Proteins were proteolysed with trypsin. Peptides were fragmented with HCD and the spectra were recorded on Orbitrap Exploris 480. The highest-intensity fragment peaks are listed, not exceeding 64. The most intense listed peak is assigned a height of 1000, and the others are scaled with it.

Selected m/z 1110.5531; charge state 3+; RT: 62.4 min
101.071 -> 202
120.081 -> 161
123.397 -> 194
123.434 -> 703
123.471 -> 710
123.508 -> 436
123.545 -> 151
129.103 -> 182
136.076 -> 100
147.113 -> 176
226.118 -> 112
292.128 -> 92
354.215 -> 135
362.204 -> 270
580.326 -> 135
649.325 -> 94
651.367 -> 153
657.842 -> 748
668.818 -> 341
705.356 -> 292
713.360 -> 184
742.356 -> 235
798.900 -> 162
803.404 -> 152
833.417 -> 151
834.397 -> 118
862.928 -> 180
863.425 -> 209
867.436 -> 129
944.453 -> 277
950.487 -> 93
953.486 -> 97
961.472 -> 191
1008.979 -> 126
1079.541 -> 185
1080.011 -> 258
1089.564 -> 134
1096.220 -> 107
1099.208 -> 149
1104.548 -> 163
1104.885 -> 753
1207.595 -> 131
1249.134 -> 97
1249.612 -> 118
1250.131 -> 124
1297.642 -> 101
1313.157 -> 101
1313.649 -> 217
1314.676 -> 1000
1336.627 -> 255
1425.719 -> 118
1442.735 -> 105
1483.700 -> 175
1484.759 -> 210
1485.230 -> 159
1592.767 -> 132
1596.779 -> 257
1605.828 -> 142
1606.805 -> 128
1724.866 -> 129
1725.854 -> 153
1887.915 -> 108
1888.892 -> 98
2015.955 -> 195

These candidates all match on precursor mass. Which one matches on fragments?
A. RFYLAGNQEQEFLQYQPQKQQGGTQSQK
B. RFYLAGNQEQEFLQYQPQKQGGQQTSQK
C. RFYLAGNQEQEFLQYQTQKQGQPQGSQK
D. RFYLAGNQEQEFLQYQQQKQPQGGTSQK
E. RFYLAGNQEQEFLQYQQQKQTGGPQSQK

(A)
Matching b and y ions: 30 for A, 28 for B, 24 for C, 26 for D and 24 for E.

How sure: 99%
What each peak is: 1314.68 [y12], 1104.89 [prec-NH3³⁺], 657.84 [y12²⁺], 668.82 [b11²⁺], 705.36 [y7], 944.45 [b15²⁺], 362.20 [y3], 1596.78 [b13], 1336.63 [b11], 742.36 [b12²⁺], 1313.65 [b21²⁺+i], 863.43 [b14²⁺+i], 101.07 [imm(Q)], 2015.96 [b16], 961.47 [y9], 1079.54 [b9], 713.36 [y13-NH3²⁺], 129.10 [y1-H2O], 862.93 [b14²⁺], 147.11 [y1], 1483.70 [b12], 1104.55 [prec-H2O³⁺], 798.90 [b13²⁺], 120.08 [imm(F)], 651.37 [b5], 803.40 [y14²⁺], 833.42 [y8], 1605.83 [y14], 580.33 [b4], 354.22 [int(PQK)], 1089.56 [y10], 1207.60 [b10], 867.44 [y15²⁺], 1724.87 [b14], 1425.72 [y13-NH3], 226.12 [int(QP)], 1887.92 [b15], 1442.74 [y13], 1313.16 [b21²⁺], 1297.64 [y12-NH3], 136.08 [imm(Y)], 1249.13 [b20²⁺], 649.33 [y12-NH3²⁺], 950.49 [b8], 292.13 [int(QY)]